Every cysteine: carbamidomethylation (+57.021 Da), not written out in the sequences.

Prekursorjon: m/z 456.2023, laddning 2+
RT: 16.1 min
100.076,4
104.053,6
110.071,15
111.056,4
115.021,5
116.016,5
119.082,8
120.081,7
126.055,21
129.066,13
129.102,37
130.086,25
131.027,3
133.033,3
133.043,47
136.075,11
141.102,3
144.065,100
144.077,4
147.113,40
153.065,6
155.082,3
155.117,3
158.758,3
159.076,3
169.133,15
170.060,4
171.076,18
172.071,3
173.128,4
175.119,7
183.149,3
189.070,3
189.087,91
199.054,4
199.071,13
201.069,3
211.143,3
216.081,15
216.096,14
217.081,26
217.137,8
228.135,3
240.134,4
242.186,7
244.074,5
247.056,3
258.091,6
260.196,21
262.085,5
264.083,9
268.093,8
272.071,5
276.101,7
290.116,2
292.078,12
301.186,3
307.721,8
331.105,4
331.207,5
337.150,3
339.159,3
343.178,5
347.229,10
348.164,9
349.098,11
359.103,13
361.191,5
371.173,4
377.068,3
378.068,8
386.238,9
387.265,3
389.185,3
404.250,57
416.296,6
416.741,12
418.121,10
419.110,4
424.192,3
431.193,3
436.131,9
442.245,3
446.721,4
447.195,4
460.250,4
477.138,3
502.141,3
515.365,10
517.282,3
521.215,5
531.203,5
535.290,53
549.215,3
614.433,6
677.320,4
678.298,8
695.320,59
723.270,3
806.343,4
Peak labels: {"y1": 147.113, "y2": 260.196, "y3": 347.229, "y4": 404.250, "y5": 535.290, "y6": 695.320, "y6++": 348.164, "b2": 217.081, "y1-H2O": 129.102, "y1-NH3": 130.086, "y2-H2O": 242.186, "y4-H2O": 386.238, "y5-H2O": 517.282, "y6-NH3": 678.298, "y6-H2O++": 339.159, "b2-H2O": 199.071, "b3-H2O": 359.103, "a2": 189.087, "p-H2O++": 447.195, "internal MG": 189.070, "internal TC-H2O": 244.074, "internal MGS-H2O": 258.091, "internal TC": 262.085, "internal CM-CO": 264.083, "internal MGS": 276.101, "internal CM": 292.078, "internal CMG": 349.098, "internal MGSL": 389.185, "internal CMGS": 436.131, "M immonium": 104.053, "C(cam) immonium": 133.043}
Candidate peptides:
1. DTCMGSLK | 99%
Mods: only the fixed ones; Formula: C35H62N10O14S2; Calculated monoisotopic mass: 910.3888 Da; Precursor mass error: +1.3 ppm; Observed mass: 910.390 Da

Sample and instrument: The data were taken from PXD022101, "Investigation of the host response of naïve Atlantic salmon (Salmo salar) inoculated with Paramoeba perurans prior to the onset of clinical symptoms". The sample was obtained from Salmo salar. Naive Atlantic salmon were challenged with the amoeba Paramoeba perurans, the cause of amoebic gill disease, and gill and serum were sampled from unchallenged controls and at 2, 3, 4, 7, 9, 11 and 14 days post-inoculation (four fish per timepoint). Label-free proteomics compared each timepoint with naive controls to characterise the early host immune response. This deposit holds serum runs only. Recorded for this sample: material: blood serum. The protease used was trypsin. Which instrument and fragmentation? Q Exactive and HCD.